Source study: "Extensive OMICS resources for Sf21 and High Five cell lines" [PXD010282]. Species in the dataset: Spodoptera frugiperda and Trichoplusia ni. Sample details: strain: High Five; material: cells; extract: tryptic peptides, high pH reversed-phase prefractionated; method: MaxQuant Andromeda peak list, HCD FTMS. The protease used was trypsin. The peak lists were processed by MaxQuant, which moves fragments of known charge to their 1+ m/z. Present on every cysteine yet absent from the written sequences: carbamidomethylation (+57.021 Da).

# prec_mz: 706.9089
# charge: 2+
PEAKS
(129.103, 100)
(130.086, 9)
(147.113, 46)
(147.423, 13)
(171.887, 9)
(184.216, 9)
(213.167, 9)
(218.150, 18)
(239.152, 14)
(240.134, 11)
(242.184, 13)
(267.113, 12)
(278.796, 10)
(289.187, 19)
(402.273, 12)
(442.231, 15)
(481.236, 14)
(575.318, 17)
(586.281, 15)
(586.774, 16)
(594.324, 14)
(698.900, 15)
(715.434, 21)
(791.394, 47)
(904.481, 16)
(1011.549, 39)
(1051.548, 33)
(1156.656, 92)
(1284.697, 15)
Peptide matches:
  KQAELQLAELAAK - confident, 99%
Modifications: none | Calculated mass: 1411.8035 Da | Error: -0.2 ppm | Intensity explained: 59% | Bonds covered: 6 of 12 | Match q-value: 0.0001 | Source protein: Myosin heavy chain, non-muscle isoform X1 (LOC113492215, A0A7E5VAS2) | Protein positions: 1252-1264 | Organism: Trichoplusia ni | Observed mass: 1411.803 Da | Residues whose order the peaks leave open: K1-Q2, A3-Q6, L7-E9
Fragment matches:
- 147.113: y1
- 218.150: y2
- 289.187: y3
- 402.273: y4
- 715.434: y7
- 1156.656: y11
- 1011.549: b9
- 129.103: y1-H2O
- 130.086: y1-NH3
- 239.152: b2-H2O
- 240.134: b2-NH3
- 442.231: int(QAEL)